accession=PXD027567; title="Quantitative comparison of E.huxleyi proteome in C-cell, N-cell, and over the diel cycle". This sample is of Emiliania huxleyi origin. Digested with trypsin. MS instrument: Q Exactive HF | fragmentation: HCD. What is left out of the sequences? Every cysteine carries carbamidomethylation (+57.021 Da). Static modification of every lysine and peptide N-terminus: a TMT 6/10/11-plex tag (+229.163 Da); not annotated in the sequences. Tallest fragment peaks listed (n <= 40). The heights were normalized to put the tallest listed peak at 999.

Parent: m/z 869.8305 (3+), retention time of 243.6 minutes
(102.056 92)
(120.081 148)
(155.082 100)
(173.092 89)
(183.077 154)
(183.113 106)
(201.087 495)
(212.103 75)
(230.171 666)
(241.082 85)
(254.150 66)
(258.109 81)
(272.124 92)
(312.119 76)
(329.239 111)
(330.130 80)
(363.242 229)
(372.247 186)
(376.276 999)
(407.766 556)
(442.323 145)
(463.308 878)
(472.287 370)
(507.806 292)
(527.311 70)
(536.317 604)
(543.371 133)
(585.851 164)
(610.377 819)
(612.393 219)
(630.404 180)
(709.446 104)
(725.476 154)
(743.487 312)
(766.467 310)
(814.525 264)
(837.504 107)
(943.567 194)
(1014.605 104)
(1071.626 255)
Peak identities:
  376.276 y1 +K
  463.308 y2 +S
  610.377 y3 +F
  709.446 y4 +V
  766.467 y5 +G
  837.504 y6 +A
  329.239 b1 +V
  442.323 b2 +L
  543.371 b3 +T
  630.404 b4 +S
  743.487 b5 +L
  814.525 b6 +A
  943.567 b7 +E
  1014.605 b8 +A
  1071.626 b9 +G
  612.393 b4-H2O
  725.476 b5-H2O
  173.092 internal-AE-CO
  183.077 internal-AE-H2O
  201.087 internal-AE
  258.109 internal-EAG
  272.124 internal-AEA
  312.119 internal-AEE-H2O
  330.130 internal-AEE
  102.056 imm. E
  120.081 imm. F
  230.171 intact tag
Leading candidate: VLTSLAEAGVLSAAEEAGVFSK - 99%
PTMs: only the fixed ones; Molecular formula: C111[13C]8H197N25[15N]2O37; Matched intensity: 71%; Neutral mass: 2606.470 Da; Order not fixed by the main ion series: V10-E16